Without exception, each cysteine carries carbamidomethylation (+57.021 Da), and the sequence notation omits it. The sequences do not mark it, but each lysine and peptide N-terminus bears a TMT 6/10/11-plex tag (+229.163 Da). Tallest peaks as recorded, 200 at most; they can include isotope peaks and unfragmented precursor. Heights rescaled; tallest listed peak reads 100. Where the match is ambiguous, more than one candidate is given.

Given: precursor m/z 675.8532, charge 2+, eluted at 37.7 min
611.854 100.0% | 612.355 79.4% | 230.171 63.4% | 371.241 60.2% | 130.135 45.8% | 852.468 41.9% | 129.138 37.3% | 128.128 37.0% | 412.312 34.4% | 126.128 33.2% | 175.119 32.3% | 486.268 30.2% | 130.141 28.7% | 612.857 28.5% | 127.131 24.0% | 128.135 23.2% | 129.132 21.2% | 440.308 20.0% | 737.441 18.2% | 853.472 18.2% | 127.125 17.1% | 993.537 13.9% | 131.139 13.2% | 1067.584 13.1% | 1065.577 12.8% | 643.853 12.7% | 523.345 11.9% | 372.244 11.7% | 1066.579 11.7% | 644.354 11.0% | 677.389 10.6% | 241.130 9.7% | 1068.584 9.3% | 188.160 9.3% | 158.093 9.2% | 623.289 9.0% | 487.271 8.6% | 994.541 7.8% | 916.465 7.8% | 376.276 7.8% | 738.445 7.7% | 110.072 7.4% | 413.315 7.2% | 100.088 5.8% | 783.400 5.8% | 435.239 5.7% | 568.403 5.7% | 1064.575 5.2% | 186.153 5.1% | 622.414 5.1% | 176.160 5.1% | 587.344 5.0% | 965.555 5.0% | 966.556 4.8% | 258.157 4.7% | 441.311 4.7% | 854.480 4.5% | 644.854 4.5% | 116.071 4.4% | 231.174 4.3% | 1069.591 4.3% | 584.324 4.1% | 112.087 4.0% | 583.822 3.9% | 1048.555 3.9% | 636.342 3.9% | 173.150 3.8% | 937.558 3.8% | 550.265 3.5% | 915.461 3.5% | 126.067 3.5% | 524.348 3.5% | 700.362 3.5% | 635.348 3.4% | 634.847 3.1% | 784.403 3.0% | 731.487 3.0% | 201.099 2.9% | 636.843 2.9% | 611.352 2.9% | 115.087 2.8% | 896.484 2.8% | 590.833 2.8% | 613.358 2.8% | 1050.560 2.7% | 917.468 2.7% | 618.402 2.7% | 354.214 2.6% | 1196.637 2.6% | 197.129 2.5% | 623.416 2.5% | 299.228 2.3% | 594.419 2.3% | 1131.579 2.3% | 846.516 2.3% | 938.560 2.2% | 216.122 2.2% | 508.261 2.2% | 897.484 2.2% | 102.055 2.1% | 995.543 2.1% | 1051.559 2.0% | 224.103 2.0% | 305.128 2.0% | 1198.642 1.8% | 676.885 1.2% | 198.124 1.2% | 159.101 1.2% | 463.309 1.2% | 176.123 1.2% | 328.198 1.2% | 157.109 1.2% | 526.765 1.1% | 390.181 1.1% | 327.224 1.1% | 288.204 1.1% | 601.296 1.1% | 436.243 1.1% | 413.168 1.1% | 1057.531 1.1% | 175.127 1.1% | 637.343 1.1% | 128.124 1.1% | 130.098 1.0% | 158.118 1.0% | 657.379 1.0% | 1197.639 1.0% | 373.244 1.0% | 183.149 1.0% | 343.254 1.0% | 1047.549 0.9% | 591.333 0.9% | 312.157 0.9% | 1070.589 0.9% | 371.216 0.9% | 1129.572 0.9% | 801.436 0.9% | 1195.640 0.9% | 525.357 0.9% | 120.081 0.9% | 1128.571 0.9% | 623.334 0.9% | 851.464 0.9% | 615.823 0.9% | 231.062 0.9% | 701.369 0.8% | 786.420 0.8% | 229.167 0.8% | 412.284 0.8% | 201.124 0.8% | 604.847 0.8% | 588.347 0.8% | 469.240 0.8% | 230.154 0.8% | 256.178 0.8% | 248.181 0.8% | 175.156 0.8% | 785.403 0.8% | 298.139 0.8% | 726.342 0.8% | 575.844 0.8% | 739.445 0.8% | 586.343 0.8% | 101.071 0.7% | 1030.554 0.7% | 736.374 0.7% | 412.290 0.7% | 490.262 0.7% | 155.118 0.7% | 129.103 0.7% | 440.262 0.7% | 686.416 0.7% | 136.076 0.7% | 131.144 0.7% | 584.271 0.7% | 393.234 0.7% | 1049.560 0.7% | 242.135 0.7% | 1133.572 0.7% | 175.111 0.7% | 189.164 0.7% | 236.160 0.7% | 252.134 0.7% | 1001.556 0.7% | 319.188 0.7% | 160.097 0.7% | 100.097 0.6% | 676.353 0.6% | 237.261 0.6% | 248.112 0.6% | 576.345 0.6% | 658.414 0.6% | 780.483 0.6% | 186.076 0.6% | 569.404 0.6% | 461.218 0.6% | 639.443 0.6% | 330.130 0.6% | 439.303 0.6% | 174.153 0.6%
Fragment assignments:
175.12 → y1+
435.24 → y3+
550.27 → y4+
327.22 → b1+
440.31 → b2+
587.34 → b3+
686.42 → b4+
801.44 → b5+
916.47 → b6+
157.11 → y1-H2O+
158.09 → y1-NH3+
258.16 → y2-CH4SO+
305.13 → y2-NH3+
371.24 → y3-CH4SO+
486.27 → y4-CH4SO+
601.30 → y5-CH4SO+
700.36 → y6-CH4SO+
523.35 → b3-CH4SO+
622.41 → b4-CH4SO+
737.44 → b5-CH4SO+
852.47 → b6-CH4SO+
965.56 → b7-CH4SO+
299.23 → a1+
412.31 → a2+
658.41 → a4+
643.85 → precursor-CH4SO++
112.09 → immonium R-NH3
230.17 → intact tag
126.13 → reporter ion
127.13 → reporter ion
127.13 → reporter ion
128.12 → reporter ion
128.13 → reporter ion
128.14 → reporter ion
129.13 → reporter ion
129.14 → reporter ion
130.14 → reporter ion
130.14 → reporter ion
131.14 → reporter ion
131.14 → reporter ion
176.12 → y1+ iso1
231.17 → intact tag iso1
372.24 → y3-CH4SO+ iso1
373.24 → y3-CH4SO+ iso2
413.32 → a2+ iso1
436.24 → y3+ iso1
441.31 → b2+ iso1
487.27 → y4-CH4SO+ iso1
524.35 → b3-CH4SO+ iso1
525.36 → b3-CH4SO+ iso2
588.35 → b3+ iso1
623.42 → b4-CH4SO+ iso1
644.35 → precursor-CH4SO++ iso1
644.85 → precursor-CH4SO++ iso2
701.37 → y6-CH4SO+ iso1
738.45 → b5-CH4SO+ iso1
739.45 → b5-CH4SO+ iso2
853.47 → b6-CH4SO+ iso1
854.48 → b6-CH4SO+ iso2
917.47 → b6+ iso1
966.56 → b7-CH4SO+ iso1
Candidate sequences:
- PIM[+15.9949]VDDIM[+15.9949]R - almost certain
PTMs: oxidation on M3 and oxidation on M8
Molecular formula: C54[13C]4H100N13[15N]O18S2
Calculated mass: 1349.6886 Da
Cleavages seen: 7 of 8
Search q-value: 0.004

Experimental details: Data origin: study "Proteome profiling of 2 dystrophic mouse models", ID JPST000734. Species of origin: Mus musculus. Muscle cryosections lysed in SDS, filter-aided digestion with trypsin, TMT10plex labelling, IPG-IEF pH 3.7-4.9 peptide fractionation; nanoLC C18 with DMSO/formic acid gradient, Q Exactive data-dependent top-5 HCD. Recorded for this sample: strain: C57BL/6 background; material: tibialis anterior muscle; health: mixed: healthy and Duchenne muscular dystrophy models; time: 80 weeks of age; multiplexed genotypes: wild type, mdx, mdx52 (3 mice each); fraction: IEF fraction 28. Proteolysis: trypsin. Spectra were acquired by HCD fragmentation; the instrument was Q Exactive.